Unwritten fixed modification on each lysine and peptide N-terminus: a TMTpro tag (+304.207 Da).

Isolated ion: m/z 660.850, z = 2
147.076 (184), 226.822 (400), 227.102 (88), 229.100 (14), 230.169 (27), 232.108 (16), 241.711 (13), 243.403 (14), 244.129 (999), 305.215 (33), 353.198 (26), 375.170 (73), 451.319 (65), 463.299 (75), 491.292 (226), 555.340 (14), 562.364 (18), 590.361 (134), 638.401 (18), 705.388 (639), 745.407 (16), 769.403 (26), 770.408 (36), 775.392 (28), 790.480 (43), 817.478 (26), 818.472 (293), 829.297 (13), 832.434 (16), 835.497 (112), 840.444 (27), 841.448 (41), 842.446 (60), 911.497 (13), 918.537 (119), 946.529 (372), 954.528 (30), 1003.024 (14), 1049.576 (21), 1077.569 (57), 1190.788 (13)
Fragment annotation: 147.076 y1 +Q, 244.129 y2 +P, 375.170 y3 +M, 491.292 b1 +W, 590.361 b2 +V, 705.388 b3 +D, 818.472 b4 +L, 946.529 b5 +Q, 1077.569 b6 +M, 227.102 y2-NH3, 463.299 a1, 562.364 a2, 790.480 a4, 918.537 a5, 1049.576 a6, 229.100 int MP, 305.215 whole tag
Putative peptide: WVDLQMPQ
P(correct): 99%
Molecular formula: C54[13C]7H94N12[15N]2O16S
Theoretical neutral mass: 1319.6868 Da
Share of listed intensity explained: 76%
Cleavages seen: 7 of 7
From protein: Cytochrome c domain-containing protein (Bd2529, Q6MK81)
Location: 412-419
Protein's organism: Bdellovibrio bacteriovorus
Precursor neutral mass: 1319.685 Da

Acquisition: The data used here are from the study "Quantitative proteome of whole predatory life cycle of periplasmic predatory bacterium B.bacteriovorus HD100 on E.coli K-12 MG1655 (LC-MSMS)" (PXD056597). Source organism: Bdellovibrio bacteriovorus HD100. Sample conditions: strain: HD100 and K-12 MG1655; material: cell pellet; genotype: wild type; medium: Ca/HEPES buffer. Cleavage enzyme: trypsin. Acquired on Orbitrap Fusion Lumos.